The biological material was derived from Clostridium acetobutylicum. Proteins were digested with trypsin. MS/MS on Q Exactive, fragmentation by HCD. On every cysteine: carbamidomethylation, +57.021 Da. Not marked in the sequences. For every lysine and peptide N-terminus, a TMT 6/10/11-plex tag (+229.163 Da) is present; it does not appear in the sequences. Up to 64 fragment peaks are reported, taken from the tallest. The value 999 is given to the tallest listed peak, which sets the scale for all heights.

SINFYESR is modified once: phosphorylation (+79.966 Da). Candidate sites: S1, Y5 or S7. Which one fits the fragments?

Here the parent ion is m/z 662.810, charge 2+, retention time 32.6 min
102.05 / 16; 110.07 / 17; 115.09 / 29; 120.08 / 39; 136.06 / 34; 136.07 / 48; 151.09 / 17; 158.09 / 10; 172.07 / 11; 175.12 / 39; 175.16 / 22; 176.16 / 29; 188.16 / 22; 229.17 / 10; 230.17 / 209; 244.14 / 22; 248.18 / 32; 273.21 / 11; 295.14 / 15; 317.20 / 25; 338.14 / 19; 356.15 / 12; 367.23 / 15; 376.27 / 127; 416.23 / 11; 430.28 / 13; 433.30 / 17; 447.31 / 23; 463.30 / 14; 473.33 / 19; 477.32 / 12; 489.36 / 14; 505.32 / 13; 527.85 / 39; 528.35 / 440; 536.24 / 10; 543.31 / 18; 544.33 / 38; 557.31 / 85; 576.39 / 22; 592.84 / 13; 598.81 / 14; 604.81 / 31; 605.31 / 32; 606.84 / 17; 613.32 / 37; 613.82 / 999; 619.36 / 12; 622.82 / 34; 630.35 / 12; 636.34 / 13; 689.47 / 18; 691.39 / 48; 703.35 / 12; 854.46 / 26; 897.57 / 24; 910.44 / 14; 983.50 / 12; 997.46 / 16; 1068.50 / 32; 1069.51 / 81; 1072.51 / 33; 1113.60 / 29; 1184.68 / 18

Ion(s) b5 at 854.46 and b6 at 983.50: match for S7, no match for Y5. S7, not S1, is consistent with b3 at 544.33, b4 at 691.39 and b5 at 854.46. The modification is assigned to S7: SINFYES[Phospho]R.

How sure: 0.99
Peaks accounted for: p-H3PO4 2+ = 613.82; whole tag = 230.17; imm Y = 136.07; b4 = 691.39; y1 = 175.12; imm F = 120.08; b3 = 544.33; b5 = 854.46; b1 = 317.20; y2-H3PO4 = 244.14; imm E = 102.05; y7-H3PO4 = 910.44; b2 = 430.28; b6 = 983.50; y4-H3PO4 = 536.24; y1-NH3 = 158.09